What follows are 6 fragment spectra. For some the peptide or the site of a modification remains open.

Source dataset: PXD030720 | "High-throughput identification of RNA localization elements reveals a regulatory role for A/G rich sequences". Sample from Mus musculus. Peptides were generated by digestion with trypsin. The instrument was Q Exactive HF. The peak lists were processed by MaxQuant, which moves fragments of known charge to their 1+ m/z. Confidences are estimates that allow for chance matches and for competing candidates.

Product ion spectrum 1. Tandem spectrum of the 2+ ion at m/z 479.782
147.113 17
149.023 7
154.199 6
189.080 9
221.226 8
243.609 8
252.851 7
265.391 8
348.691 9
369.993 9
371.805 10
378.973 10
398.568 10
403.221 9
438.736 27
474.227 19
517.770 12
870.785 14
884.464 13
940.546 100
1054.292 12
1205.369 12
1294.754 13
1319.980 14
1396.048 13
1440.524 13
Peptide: EDKTPLKK (confidence 0.90)
Modifications: none; Chemical formula: C42H75N11O14
Matched peaks: 147.113 is y1 | 474.227 is b4

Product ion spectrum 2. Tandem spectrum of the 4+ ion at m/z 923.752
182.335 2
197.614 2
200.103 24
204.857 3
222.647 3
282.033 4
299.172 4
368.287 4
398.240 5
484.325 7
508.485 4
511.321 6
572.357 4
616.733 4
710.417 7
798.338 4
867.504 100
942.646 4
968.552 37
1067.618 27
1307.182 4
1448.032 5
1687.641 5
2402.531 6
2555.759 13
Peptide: AQVVLQAVTAVQTANTPLSGTTVSESAVTPAQSPVLR (confidence 0.90)
Modifications: none; Chemical formula: C159H271N45O55
Matched peaks: 200.103 is b2 | 299.172 is b3 | 398.240 is b4 | 484.325 is y4 | 511.321 is b5 | 710.417 is b7 | 867.504 is y8 | 968.552 is y9 | 1067.618 is y10

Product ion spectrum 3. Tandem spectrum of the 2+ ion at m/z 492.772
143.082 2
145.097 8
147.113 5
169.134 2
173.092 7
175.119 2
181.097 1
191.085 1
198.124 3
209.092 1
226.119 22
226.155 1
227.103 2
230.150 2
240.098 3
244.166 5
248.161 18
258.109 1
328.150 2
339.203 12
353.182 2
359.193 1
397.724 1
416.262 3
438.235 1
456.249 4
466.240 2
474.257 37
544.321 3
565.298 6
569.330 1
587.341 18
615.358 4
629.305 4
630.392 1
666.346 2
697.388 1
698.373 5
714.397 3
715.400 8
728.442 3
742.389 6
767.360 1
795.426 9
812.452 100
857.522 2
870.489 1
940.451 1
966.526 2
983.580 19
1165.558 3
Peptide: ATPQIPETK (confidence 0.99)
Modifications: none; Chemical formula: C43H73N11O15
Matched peaks: 145.097 is a2 | 147.113 is y1 | 173.092 is b2 | 198.124 is internal PQ-CO | 209.092 is internal PE-H2O | 226.119 is internal PQ | 227.103 is internal PE | 230.150 is y2-H2O | 248.161 is y2 | 328.150 is internal PET | 339.203 is internal PQI | 359.193 is y3-H2O | 397.724 is y7-H2O^2 | 456.249 is y4-H2O | 474.257 is y4 | 565.298 is internal PQIPE | 569.330 is y5-H2O | 587.341 is y5 | 666.346 is internal PQIPET | 697.388 is y6-H2O | 698.373 is y6-NH3 | 715.400 is y6 | 795.426 is y7-NH3 | 812.452 is y7

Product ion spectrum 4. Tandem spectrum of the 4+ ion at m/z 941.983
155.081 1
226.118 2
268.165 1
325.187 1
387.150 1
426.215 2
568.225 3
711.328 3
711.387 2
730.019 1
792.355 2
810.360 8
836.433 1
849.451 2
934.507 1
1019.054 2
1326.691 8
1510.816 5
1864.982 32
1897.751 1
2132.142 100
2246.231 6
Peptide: QPEETPQPQVEEQLPGLPAWALPAPTTRPGMATAR (confidence 0.60)
Matched peaks: 155.081 is internal PG | 226.118 is b2 | 268.165 is internal LPG | 325.187 is internal PQV | 387.150 is internal EEQ | 426.215 is internal PAWA | 568.225 is b5-NH3 | 711.328 is internal PQVEEQ | 711.387 is y21^3 | 792.355 is b7-H2O | 810.360 is b7 | 1326.691 is y13 | 1510.816 is y15 | 1864.982 is y18 | 2132.142 is y21

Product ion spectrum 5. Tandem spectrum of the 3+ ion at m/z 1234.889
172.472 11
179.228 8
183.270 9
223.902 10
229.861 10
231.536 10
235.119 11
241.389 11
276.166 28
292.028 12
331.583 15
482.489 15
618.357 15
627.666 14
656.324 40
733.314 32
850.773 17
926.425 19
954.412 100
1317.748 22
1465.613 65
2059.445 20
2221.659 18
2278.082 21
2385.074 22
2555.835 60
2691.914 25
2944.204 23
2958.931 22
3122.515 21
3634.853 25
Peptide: APGEQDGDALPLGSSVDILATDDPDFTQDDQQDTR (confidence 0.60)
Matched peaks: 276.166 is y2 | 733.314 is y12^2 | 926.425 is a10 | 954.412 is b10 | 1465.613 is y12

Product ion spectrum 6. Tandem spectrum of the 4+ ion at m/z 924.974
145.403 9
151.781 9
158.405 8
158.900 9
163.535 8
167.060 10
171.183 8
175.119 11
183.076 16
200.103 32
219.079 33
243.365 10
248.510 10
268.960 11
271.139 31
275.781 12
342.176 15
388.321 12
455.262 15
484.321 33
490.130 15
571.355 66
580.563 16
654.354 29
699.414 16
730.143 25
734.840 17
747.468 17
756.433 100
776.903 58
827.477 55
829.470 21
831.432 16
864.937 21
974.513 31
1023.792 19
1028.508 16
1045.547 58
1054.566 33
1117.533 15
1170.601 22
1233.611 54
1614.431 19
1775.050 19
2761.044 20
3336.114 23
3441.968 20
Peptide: AQAALQAVNSVQSGNLALAASAAAVDAGMAM[Oxidation]AGQSPVLR (confidence 0.90)
Modifications: oxidation on M31; Chemical formula: C154H262N48O53S2
Matched peaks: 175.119 is y1 | 183.076 is b2-NH3 | 200.103 is b2 | 219.079 is internal AM[Oxidation] | 271.139 is b3 | 342.176 is b4 | 455.262 is b5 | 484.321 is y4 | 571.355 is y5 | 654.354 is b7 | 699.414 is y6 | 756.433 is y7 | 827.477 is y8 | 974.513 is y9 | 1028.508 is y10-NH3 | 1045.547 is y10 | 1233.611 is y12